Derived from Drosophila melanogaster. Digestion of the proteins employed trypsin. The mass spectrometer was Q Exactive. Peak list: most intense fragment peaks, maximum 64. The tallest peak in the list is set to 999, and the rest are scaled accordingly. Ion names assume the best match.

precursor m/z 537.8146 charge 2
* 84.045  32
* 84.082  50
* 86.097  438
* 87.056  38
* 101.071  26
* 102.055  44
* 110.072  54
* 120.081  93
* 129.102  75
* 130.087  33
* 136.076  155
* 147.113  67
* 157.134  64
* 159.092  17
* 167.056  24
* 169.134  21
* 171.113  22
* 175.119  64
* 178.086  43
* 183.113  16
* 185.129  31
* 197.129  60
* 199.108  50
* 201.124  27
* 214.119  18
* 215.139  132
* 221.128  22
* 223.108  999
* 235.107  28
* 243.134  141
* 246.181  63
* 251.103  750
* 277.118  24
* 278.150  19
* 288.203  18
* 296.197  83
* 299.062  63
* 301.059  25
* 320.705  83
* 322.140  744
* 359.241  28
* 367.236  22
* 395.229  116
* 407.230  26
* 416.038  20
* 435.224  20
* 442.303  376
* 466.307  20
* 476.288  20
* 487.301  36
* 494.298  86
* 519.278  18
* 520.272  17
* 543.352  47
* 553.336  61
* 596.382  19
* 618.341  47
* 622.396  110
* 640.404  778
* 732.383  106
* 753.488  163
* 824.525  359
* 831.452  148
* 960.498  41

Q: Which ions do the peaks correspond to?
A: 84.082 imm(K-NH3), 86.097 imm(L/I), 129.102 y1-H2O+, 130.087 y1-NH3+, 136.076 imm(Y), 147.113 y1+, 157.134 int. AL-CO, 169.134 int. PV-CO, 171.113 int. PT-CO, 185.129 int. AL, 197.129 int. PV, 199.108 int. PT, 223.108 a2+, 235.107 int. YA, 246.181 y2+, 251.103 b2+, 296.197 int. PVV, 320.705 y6++, 322.140 b3+, 395.229 int. PTPV, 407.230 a4+, 435.224 b4+, 442.303 y4+, 494.298 y9++, 543.352 y5+, 622.396 y6-H2O+, 640.404 y6+, 753.488 y7+, 824.525 y8+

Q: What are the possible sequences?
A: SYALPTPVVK, almost certain

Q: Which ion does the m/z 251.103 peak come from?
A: Peak at m/z 251.103, assigned b2+: the first 2 residues (SY), charge 1+.

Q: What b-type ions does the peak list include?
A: b2, b3 and b4.

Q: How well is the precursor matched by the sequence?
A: theoretical_mz=537.8133; error=+2.4 ppm.

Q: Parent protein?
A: Cuticular protein 31A (Cpr31A, Q8IPD5), residues 75 to 84.